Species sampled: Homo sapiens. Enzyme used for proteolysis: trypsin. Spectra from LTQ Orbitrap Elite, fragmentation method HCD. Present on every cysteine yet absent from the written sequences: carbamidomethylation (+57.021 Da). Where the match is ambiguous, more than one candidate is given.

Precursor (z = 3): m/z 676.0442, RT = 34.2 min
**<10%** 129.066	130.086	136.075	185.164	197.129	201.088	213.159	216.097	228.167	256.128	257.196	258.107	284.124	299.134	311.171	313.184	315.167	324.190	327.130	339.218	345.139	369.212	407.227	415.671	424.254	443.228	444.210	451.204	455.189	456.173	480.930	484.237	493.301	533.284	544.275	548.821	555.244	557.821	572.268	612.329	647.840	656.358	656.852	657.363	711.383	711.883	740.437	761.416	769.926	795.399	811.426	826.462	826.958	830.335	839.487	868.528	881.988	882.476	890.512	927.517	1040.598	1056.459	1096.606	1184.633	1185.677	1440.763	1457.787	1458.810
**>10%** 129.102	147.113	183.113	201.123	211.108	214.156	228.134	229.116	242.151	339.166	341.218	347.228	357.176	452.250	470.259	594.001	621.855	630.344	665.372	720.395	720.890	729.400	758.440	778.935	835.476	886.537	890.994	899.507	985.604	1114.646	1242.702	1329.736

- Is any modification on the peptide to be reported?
  Negative.

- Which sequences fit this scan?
  - EVQLVQSGAEVKKPGESLK, probability 0.99

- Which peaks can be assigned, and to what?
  [(147.113, "y1"), (347.228, "y3"), (630.344, "y6"), (758.440, "y7"), (886.537, "y8"), (985.604, "y9"), (493.301, "y9++"), (1114.646, "y10"), (557.821, "y10++"), (1185.677, "y11"), (1242.702, "y12"), (621.855, "y12++"), (1329.736, "y13"), (665.372, "y13++"), (1457.787, "y14"), (729.400, "y14++"), (778.935, "y15++"), (835.476, "y16++"), (899.507, "y17++"), (229.116, "b2"), (357.176, "b3"), (470.259, "b4"), (129.102, "y1-H2O"), (130.086, "y1-NH3"), (612.329, "y6-H2O"), (868.528, "y8-H2O"), (548.821, "y10-H2O++"), (656.852, "y13-NH3++"), (1440.763, "y14-NH3"), (720.395, "y14-H2O++"), (720.890, "y14-NH3++"), (769.926, "y15-H2O++"), (826.958, "y16-NH3++"), (890.994, "y17-NH3++"), (211.108, "b2-H2O"), (339.166, "b3-H2O"), (452.250, "b4-H2O"), (201.123, "a2"), (129.066, "int. GA"), (185.164, "int. LV-CO"), (201.088, "int. AE"), (213.159, "int. LV"), (214.156, "int. QL-CO"), (216.097, "int. QS"), (228.134, "int. VQ"), (242.151, "int. QL"), (257.196, "int. KK"), (258.107, "int. GAE"), (284.124, "int. PGE"), (315.167, "int. VQS"), (341.218, "int. VQL"), (345.139, "int. SGAE"), (484.237, "int. PGESL")]

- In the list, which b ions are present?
  b2, b3 and b4.

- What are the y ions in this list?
  y1, y3, y6, y7, y8, y9, y10, y11, y12, y13, y14, y15, y16 and y17.

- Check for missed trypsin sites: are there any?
  Uncut after K12; total 1.

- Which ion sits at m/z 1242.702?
  The signal at m/z 1242.702 corresponds to y12, namely the last 12 residues (GAEVKKPGESLK), charge 1+.